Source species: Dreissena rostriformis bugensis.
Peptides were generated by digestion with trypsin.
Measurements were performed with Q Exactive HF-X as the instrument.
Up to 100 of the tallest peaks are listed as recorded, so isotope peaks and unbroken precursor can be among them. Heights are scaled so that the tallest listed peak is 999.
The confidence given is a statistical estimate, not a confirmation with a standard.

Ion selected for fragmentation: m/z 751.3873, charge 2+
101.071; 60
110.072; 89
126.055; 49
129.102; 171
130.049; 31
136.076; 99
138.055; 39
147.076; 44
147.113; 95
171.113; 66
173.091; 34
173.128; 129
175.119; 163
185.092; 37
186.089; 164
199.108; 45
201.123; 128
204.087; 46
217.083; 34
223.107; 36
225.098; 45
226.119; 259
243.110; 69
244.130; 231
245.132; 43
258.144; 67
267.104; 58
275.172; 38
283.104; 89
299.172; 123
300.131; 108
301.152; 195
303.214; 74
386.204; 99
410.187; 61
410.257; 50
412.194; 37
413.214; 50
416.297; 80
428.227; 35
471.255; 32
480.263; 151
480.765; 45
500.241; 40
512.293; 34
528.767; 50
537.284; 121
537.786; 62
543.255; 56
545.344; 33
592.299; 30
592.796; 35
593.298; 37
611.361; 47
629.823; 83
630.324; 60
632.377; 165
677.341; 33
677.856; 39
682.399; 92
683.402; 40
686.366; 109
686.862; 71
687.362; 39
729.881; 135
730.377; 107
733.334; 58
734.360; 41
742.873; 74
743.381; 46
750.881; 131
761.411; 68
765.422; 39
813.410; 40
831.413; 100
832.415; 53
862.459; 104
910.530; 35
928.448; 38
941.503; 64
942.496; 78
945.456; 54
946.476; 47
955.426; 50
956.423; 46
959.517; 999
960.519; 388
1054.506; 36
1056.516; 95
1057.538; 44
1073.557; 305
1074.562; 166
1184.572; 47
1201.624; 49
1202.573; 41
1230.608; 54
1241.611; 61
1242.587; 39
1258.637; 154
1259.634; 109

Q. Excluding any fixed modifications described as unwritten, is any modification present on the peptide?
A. Affirmative: carbamylation on the N-terminus.

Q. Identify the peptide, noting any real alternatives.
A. [+43.0058]-SLGQNPTESEIRK
Est. probability: 0.85

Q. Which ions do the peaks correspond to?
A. 147.113 y(1), 303.214 y(2), 416.297 y(3), 545.344 y(4), 632.377 y(5), 761.411 y(6), 862.459 y(7), 959.517 y(8), 480.263 y(8)++, 1073.557 y(9), 537.284 y(9)++, 1201.624 y(10), 1258.637 y(11), 629.823 y(11)++, 686.366 y(12)++, 244.130 b(2), 301.152 b(3), 543.255 b(5), 129.102 y(1)-H2O, 941.503 y(8)-H2O, 942.496 y(8)-NH3, 471.255 y(8)-H2O++, 1056.516 y(9)-NH3, 528.767 y(9)-NH3++, 1184.572 y(10)-NH3, 592.299 y(10)-H2O++, 592.796 y(10)-NH3++, 1241.611 y(11)-NH3, 677.856 y(12)-NH3++, 226.119 b(2)-H2O, 742.873 prec-NH3++, 171.113 LG internal, 186.089 GQ internal, 199.108 PT internal, 217.083 ES internal, 243.110 QN internal, 299.172 LGQ internal, 300.131 GQN internal, 413.214 LGQN internal, 101.071 immonium Q, 245.132 b(2) isotope, 480.765 y(8)++ isotope, 537.786 y(9)++ isotope, 593.298 y(10)-NH3++ isotope, 630.324 y(11)++ isotope, 686.862 y(12)++ isotope, 687.362 y(12)++ 2nd isotope, 743.381 prec-NH3++ isotope, 960.519 y(8) isotope, 1074.562 y(9) isotope, 1259.634 y(11) isotope

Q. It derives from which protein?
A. EF-hand domain-containing protein (DPMN_078217, A0A9D4BQB1, Dreissena polymorpha), residues 38 to 50.

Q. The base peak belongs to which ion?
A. The signal at m/z 959.517 is annotated y(8): the last 8 residues (PTESEIRK), charge 1+.

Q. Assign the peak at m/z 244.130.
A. The ion b(2) accounts for m/z 244.130: the first 2 residues (SL), charge 1+.